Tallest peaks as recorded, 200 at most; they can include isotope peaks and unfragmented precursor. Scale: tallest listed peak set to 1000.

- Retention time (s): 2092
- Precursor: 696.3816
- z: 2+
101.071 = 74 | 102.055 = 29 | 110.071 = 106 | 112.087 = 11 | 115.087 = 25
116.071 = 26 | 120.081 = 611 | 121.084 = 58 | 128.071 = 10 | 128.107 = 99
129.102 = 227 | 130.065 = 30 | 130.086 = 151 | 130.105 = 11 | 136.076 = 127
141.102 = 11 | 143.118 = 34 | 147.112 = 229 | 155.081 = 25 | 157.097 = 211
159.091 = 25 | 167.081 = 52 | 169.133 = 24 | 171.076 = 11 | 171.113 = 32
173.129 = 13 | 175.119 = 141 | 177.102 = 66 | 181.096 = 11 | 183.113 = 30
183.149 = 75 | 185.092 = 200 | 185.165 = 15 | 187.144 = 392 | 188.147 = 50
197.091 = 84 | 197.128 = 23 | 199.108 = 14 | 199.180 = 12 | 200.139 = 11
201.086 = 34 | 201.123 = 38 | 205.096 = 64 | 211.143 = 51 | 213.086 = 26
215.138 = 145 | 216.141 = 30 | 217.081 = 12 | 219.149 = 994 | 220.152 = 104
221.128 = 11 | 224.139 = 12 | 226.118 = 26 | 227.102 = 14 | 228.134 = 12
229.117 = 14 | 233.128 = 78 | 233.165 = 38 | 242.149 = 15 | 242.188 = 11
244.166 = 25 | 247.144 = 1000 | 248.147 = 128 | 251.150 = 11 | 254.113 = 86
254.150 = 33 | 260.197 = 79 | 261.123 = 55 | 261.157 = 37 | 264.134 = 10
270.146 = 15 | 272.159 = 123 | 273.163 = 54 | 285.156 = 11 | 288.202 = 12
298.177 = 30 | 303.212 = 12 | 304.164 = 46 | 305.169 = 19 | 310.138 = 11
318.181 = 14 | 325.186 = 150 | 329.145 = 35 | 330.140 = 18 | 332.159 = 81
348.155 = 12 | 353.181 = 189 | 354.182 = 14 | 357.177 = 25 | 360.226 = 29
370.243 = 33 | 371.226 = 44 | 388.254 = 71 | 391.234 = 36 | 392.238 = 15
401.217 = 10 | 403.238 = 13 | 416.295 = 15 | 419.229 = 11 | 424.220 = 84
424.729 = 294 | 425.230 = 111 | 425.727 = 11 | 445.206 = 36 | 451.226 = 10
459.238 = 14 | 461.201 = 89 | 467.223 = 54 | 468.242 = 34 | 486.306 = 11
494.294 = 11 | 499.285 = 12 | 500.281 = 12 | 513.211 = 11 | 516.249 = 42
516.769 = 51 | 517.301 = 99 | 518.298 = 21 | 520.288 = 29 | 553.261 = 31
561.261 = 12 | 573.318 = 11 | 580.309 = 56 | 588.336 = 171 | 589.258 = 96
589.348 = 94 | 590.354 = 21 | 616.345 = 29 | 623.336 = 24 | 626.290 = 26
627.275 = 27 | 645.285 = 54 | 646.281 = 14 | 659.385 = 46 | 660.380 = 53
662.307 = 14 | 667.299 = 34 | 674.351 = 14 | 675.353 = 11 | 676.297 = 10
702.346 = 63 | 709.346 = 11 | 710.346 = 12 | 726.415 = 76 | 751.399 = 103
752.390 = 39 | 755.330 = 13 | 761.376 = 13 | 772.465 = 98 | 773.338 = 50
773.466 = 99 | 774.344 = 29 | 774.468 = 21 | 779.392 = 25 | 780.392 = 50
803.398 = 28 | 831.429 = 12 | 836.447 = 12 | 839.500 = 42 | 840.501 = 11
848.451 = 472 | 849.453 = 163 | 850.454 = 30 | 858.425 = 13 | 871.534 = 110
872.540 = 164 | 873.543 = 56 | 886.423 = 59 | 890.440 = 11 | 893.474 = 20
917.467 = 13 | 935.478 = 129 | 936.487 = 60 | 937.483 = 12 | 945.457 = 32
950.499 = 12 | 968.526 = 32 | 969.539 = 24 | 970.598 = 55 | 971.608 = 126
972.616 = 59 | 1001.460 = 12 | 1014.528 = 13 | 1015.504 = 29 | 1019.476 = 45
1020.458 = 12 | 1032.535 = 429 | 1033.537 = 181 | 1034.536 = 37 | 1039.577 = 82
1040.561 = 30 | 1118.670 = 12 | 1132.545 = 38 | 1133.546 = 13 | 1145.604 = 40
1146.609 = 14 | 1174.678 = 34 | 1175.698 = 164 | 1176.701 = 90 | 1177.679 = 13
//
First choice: VFLPSPYAEQLK
Confidence in the match: 0.99
Could also be: -
Modifications: none
Explained intensity: 59%
Backbone bonds with an ion: 10 of 11
Taxon: Saccharomyces cerevisiae
Observed mass: 1390.749 Da
Stretches of unproven order: V1-F2
Peaks accounted for: y1 (147.112); y2 (260.197); y3 (388.254); y4 (517.301); y5 (588.336); y6 (751.399); y7 (848.451); y7^2+ (424.729); y8 (935.478); y8^2+ (468.242); y9 (1032.535); y9^2+ (516.769); y10 (1145.604); y10^2+ (573.318); b2 (247.144); b3 (360.226); y1-18 (129.102); y1-17 (130.086); y2-18 (242.188); y3-18 (370.243); y3-17 (371.226); y4-18 (499.285); y7-17 (831.429); y8-18 (917.467); y8-18^2+ (459.238); y9-18 (1014.528); y9-17 (1015.504); a2 (219.149); internal PS-28 (157.097); internal PS-18 (167.081); internal LP-28 (183.149); internal PS (185.092); internal AE (201.086); internal LP (211.143); internal PY-28 (233.128); internal FL-28 (233.165); internal QL (242.149); internal PY (261.123); internal FL (261.157); internal LPS (298.177); internal AEQ (329.145); internal PYA (332.159); internal SPY (348.155); internal PSPY (445.206); internal PYAE (461.201); internal PYAEQ (589.258); internal PSPYAE (645.285); internal PYAEQL (702.346); Imm-Q (101.071); Imm-E (102.055); Imm-F (120.081); Imm-Y (136.076); Imm-F 13C (121.084); y1-18 13C (130.105); a2 13C (220.152); b2 13C (248.147); y7^2+ 13C (425.230); y7^2+ 13C2 (425.727); y7 13C (849.453); y7 13C2 (850.454); y8 13C (936.487); y8 13C2 (937.483); y9 13C (1033.537); y9 13C2 (1034.536); y10 13C (1146.609)

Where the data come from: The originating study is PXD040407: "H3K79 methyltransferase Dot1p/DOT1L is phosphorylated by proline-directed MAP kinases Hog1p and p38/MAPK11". The sample was sourced from Saccharomyces cerevisiae. Experimental condition: material: purified Dot1p protein (gel band). Digested with trypsin. MS used: Q Exactive HF.